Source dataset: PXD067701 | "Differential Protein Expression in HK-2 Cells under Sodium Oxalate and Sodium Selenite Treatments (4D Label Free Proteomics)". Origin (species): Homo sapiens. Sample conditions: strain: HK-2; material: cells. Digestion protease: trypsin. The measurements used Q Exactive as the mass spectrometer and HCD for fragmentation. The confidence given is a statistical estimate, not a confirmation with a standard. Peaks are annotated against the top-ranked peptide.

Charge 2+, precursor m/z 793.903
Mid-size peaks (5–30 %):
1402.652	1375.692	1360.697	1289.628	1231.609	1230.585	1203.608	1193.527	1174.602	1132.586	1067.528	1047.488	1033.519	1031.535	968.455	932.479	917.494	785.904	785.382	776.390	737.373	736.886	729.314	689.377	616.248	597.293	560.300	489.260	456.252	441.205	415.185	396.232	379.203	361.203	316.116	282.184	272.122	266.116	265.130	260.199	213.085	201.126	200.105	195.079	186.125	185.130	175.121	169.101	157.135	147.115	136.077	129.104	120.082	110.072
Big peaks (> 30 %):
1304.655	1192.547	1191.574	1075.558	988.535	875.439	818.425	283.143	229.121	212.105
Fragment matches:
* 175.121 = y1
* 361.203 = y2
* 489.260 = y3
* 689.377 = y5
* 818.425 = y6
* 917.494 = y7
* 1031.535 = y8
* 1191.574 = y9
* 1304.655 = y10
* 1375.692 = y11
* 736.886 = y12²⁺
* 212.105 = b2
* 283.143 = b3
* 396.232 = b4
* 195.079 = b2-NH3
* 265.130 = b3-H2O
* 266.116 = b3-NH3
* 379.203 = b4-NH3
* 785.382 = parent-NH3²⁺
* 282.184 = int PAL
Candidate peptides: {"NPALC(cam)NVESIQWR": "99%"}
Mods: carbamidomethylation on C5
Chemical formula: C68H107N21O21S
Share of listed intensity explained: 40%
Cleavages seen: 11 of 12
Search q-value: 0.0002
Protein match: Epidermal growth factor receptor (EGFR, P00533)
Residues: 153-165
Protein's organism: Homo sapiens
Neutral mass: 1585.791 Da